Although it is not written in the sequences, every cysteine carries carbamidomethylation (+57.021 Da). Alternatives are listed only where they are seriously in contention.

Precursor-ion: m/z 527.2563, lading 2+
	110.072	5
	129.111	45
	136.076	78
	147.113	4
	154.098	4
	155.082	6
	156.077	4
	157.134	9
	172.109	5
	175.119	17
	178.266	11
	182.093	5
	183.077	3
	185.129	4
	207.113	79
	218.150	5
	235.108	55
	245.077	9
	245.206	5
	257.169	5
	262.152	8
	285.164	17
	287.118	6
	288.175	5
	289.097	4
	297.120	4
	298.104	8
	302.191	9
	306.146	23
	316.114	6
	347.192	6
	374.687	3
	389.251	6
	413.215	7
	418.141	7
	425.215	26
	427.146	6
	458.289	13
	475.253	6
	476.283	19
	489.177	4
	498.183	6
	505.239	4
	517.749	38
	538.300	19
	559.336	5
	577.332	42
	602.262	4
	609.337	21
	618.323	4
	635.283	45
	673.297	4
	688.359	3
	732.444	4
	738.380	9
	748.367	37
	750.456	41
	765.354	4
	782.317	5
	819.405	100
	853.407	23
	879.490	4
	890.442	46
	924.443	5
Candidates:
  YAALCQEAK, 99%
Mods: only the fixed ones | Error: +1.9 ppm | Intensity explained: 50% | Bonds covered: 8 of 8 | Protein: Fructose-bisphosphate aldolase (fbaB, Q2K4I0) | Protein positions: 163-171
Interpreted peaks:
136.08,Imm-Y
147.11,y1
157.13,internal AL-CO
185.13,internal AL
207.11,a2
218.15,y2
235.11,b2
289.10,internal CQ
306.15,b3
347.19,y3
374.69,y6^2
418.14,internal CQE
475.25,y4
489.18,internal CQEA
635.28,y5
748.37,y6
819.41,y7
890.44,y8
Probable co-eluting peptide: QADEAIYSR, 2+, precursor 526.75. Ions: y1 175.12, y2 262.15, y3 425.22, y4 538.30, y5 609.34, y6 738.38, y7 853.41, y8 924.44

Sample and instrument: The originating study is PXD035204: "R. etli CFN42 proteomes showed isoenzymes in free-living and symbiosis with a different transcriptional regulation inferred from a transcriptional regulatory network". Sampled organism(s): Rhizobium etli CFN 42. Conditions of this sample: strain: CFN42; material: free-living cells; setting: free-living culture; time: 6 h growth; medium: minimal medium with ammonium chloride and succinate. Proteolytic enzyme: trypsin. Mass spectrometer LTQ, fragmentation HCD.